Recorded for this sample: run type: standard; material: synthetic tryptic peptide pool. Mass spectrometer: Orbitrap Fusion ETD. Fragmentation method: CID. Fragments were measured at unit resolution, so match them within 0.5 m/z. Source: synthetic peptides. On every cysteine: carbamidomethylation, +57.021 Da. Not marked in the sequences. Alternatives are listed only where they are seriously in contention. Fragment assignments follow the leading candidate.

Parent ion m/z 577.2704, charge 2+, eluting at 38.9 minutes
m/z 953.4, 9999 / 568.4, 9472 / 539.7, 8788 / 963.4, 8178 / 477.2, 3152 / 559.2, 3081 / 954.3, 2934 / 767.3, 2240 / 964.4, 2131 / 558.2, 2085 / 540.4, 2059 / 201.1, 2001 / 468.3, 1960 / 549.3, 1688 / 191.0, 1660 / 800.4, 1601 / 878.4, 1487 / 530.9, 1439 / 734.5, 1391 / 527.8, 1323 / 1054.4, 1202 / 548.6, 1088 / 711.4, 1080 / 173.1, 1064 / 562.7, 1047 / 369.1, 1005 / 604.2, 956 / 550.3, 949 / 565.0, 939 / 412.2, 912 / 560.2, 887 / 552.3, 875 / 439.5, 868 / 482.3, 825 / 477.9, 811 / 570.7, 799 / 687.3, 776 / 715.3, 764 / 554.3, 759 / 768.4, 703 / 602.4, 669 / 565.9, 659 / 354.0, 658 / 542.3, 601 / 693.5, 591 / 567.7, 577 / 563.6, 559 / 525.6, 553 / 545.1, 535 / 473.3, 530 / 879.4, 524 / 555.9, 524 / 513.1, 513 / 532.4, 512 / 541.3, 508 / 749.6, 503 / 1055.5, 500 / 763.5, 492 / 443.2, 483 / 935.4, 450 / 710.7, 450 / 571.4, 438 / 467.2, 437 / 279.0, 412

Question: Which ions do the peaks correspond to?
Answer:
191.0: y2 +DG
354.0: y3 +Y
467.2: y4 +L
604.2: y5 +H
767.3: y6 +Y
953.4: y7 +W
477.2: y7^2+
1054.4: y8 +T
527.8: y8^2+
201.1: b2 +VT
687.3: b5 +WYH
800.4: b6 +L
963.4: b7 +Y
482.3: b7^2+
539.7: b8^2+ +D
468.3: y7-H2O^2+
369.1: b3-H2O
173.1: a2
568.4: prec-H2O^2+
768.4: y6 M+1
954.3: y7 M+1
964.4: b7 M+1
1055.5: y8 M+1

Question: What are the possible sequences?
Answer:
1) VTWYHLYDG (confidence 0.99)